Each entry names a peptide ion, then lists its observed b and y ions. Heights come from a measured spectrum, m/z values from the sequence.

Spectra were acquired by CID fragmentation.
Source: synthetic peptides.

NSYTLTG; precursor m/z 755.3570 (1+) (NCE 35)
365.1456	10	b3+
391.2187	8	y4+
466.1932	24	b4+
554.2820	10	y5+
579.2773	63	b5+
641.3141	3	y6+
680.3250	100	b6+

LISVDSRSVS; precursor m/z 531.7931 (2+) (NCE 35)
205.1183	2	y2+
227.1754	22	b2+
314.2074	14	b3+
386.2216	3	b7++
413.2758	7	b4+
418.7090	5	y8++
429.7376	8	b8++
448.2514	5	y4+
475.2511	5	y9++
479.2718	59	b9++
535.2834	1	y5+
615.3348	1	b6+
650.3104	21	y6+
749.3788	9	y7+
771.4359	5	b7+
836.4108	100	y8+
858.4680	12	b8+
949.4949	1	y9+
957.5364	8	b9+

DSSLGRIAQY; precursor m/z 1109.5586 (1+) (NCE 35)
616.3049	4	b6+
729.3890	1	b7+
800.4261	2	b8+
820.4676	2	y7+
907.4996	2	y8+
928.4847	11	b9+
994.5316	100	y9+

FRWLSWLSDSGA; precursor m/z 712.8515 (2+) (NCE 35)
234.1084	6	y3+
304.1768	6	b2+
349.1354	6	y4+
436.1674	30	y5+
438.7294	1	b6++
490.2561	4	b3+
495.2714	4	b7++
538.7874	5	b8++
549.2515	33	y6+
596.3009	17	b9++
603.3401	52	b4+
639.8170	43	b10++
668.3276	43	b11++
690.3722	46	b5+
735.3308	18	y7+
822.3629	29	y8+
876.4515	49	b6+
935.4469	3	y9+
989.5356	100	b7+
1076.5676	20	b8+
1121.5262	11	y10+
1191.5946	18	b9+
1278.6266	6	b10+

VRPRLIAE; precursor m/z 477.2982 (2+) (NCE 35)
148.0604	6	y1+
219.0975	14	y2+
255.1690	15	b4++
256.1768	18	b2+
311.7110	8	b5++
349.7134	3	y6++
368.2531	15	b6++
403.7716	29	b7++
427.7640	6	y7++
445.2657	1	y4+
509.3307	3	b4+
601.3668	1	y5+
698.4196	100	y6+
735.4988	1	b6+

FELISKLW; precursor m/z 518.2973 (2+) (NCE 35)
205.0972	22	y1+
277.1183	89	b2+
318.1812	15	y2+
359.7103	4	b6++
380.2418	7	y6++
390.2024	34	b3+
416.2524	5	b7++
444.7631	5	y7++
446.2762	10	y3+
503.2864	24	b4+
533.3082	53	y4+
590.3184	4	b5+
646.3923	41	y5+
718.4134	7	b6+
759.4763	100	y6+
831.4974	25	b7+
888.5189	2	y7+

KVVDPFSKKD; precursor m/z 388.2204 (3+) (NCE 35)
361.1976	100	y6++
442.2660	27	b4+
468.2453	3	y8++
477.2667	3	y4+
517.7795	8	y9++

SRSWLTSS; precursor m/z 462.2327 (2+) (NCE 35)
193.0819	35	y2+
244.1404	6	b2+
294.1296	32	y3+
315.6715	3	b5++
366.1954	9	b6++
407.2137	9	y4+
409.7114	71	b7++
517.2518	12	b4+
593.2930	3	y5+
630.3358	68	b5+
680.3250	6	y6+
731.3835	100	b6+
818.4155	29	b7+

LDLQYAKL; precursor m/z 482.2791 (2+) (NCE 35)
229.1183	42	b2+
260.1969	28	y2+
331.2340	34	y3+
342.2024	22	b3+
368.2236	14	y6++
416.7318	47	b7++
425.7371	10	y7++
470.2609	27	b4+
494.2973	50	y4+
622.3559	39	y5+
633.3243	14	b5+
704.3614	55	b6+
735.4399	100	y6+
832.4564	51	b7+
850.4669	19	y7+

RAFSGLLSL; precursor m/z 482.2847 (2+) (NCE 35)
219.1339	50	y2+
332.2180	13	y3+
373.2214	14	b7++
375.2139	3	b3+
416.7374	100	b8++
445.3021	2	y4+
462.2459	2	b4+
519.2674	1	b5+
589.3555	2	y6+
632.3515	24	b6+
745.4355	97	b7+
832.4676	31	b8+

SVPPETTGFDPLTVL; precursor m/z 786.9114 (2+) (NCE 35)
510.2558	2	b5+
542.3548	10	y5+
611.3035	3	b6+
657.3818	41	y6+
712.3512	100	b7+
769.3727	15	b8+
804.4502	2	y7+
861.4716	5	y8+
916.4411	12	b9+
962.5193	3	y9+
1031.4680	11	b10+
1063.5670	4	y10+
1241.6049	4	b12+
1342.6525	9	b13+

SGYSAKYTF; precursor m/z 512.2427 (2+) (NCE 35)
166.0863	40	y1+
267.1339	15	y2+
308.1241	27	b3+
379.1794	2	b7++
395.1561	17	b4+
429.7032	83	b8++
430.1973	28	y3+
440.2160	60	y7++
466.1932	13	b5+
468.7267	3	y8++
558.2922	23	y4+
594.2882	10	b6+
629.3293	40	y5+
716.3614	88	y6+
757.3515	20	b7+
858.3992	100	b8+
879.4247	10	y7+

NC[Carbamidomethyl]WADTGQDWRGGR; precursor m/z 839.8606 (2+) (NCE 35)
275.0808	7	b2+
289.1619	7	y3+
445.2630	2	y4+
461.1602	19	b3+
466.2283	1	y8++
516.7521	98	y9++
532.1973	9	b4+
574.2656	2	y10++
609.7842	3	y11++
631.3423	100	y5+
647.2242	19	b5+
695.7833	1	b11++
702.8238	9	y12++
746.3693	4	y6+
748.2719	7	b6+
782.8391	6	y13++
805.2933	2	b7+
874.4278	1	y7+
931.4493	3	y8+
933.3519	3	b8+
1032.4969	57	y9+
1048.3789	21	b9+
1147.5239	3	y10+
1218.5610	1	y11+
1390.5593	4	b11+
1504.6023	4	b13+